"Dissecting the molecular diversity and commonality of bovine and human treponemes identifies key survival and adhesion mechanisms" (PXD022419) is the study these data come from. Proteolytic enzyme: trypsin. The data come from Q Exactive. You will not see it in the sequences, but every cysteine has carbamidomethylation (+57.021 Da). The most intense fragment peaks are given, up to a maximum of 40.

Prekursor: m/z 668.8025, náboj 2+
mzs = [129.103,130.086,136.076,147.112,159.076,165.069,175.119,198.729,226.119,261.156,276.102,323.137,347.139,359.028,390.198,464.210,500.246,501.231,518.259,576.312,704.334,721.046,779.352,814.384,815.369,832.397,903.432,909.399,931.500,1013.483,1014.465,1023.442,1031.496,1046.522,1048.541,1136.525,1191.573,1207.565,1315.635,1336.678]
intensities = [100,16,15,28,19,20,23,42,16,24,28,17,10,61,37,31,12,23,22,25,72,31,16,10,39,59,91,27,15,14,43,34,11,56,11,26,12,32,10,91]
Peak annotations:
ion	m/z
y(1)+	147.11
y(3)+	390.20
y(4)+	518.26
y(5)+	704.33
y(6)+	832.40
y(7)+	903.43
y(8)+	1031.50
b(2)+	159.08
y(1)-H2O+	129.10
y(1)-NH3+	130.09
y(4)-H2O+	500.25
y(4)-NH3+	501.23
y(6)-H2O+	814.38
y(6)-NH3+	815.37
y(8)-H2O+	1013.48
y(8)-NH3+	1014.47
int. AM(ox)Q	347.14
Proposed sequence: SAM(ox)QAQWQNEK
Probability correct: 99%
PTMs: oxidation on M3
Theoretical neutral mass: 1335.5877 Da
Error: +2.0 ppm
Share of listed intensity explained: 48%
Cleavages seen: 8 of 10
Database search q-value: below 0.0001
Protein: Chaperone protein ClpB (clpB, A0AAE6ITN5)
Protein positions: 456-466